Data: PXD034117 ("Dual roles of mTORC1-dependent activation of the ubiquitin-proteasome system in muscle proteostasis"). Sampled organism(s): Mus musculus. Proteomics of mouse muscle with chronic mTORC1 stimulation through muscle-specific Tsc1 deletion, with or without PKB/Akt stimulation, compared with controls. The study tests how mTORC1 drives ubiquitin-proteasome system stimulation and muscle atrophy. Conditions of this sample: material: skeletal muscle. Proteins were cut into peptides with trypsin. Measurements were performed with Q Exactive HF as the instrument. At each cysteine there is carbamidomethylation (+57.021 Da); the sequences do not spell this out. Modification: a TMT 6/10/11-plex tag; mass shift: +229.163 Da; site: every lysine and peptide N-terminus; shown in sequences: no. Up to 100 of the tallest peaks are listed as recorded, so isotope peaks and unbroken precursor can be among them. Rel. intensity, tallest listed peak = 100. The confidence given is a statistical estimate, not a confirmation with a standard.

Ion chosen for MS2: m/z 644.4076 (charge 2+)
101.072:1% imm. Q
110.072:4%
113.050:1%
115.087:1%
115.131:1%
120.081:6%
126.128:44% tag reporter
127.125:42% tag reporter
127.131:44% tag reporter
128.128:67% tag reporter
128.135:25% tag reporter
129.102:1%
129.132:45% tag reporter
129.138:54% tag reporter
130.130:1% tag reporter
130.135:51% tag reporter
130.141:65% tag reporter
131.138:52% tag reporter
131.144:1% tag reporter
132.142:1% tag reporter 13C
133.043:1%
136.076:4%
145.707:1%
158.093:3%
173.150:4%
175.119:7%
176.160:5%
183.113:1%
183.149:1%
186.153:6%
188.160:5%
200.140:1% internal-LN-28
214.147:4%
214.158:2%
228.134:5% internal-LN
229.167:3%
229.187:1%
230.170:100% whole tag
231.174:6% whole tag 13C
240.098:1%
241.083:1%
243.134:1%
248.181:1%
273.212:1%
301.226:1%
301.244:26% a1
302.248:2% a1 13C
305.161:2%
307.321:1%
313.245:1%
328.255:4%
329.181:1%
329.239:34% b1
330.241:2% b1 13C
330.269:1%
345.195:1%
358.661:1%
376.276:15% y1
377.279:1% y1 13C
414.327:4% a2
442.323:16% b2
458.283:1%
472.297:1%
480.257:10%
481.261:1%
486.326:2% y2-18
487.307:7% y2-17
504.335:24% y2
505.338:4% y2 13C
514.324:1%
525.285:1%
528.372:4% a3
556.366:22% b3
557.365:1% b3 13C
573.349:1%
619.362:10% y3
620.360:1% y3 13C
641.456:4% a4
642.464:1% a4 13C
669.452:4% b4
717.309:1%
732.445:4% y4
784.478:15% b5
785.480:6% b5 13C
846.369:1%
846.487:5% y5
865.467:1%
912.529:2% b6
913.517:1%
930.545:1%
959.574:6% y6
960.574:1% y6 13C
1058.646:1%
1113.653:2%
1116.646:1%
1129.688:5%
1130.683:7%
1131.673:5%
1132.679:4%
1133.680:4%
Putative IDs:
#1 VLNIDQK: 99%
Modified residues: only the fixed ones
Formula: C52[13C]8H104N12[15N]2O16
Monoisotopic mass: 1286.7964 Da
Precursor error: +3.3 ppm
From protein: Protein archease (Zbtb8os, Q505B7)
Residues: 113-119
Species: Mus musculus
Order not shown by the fragments: none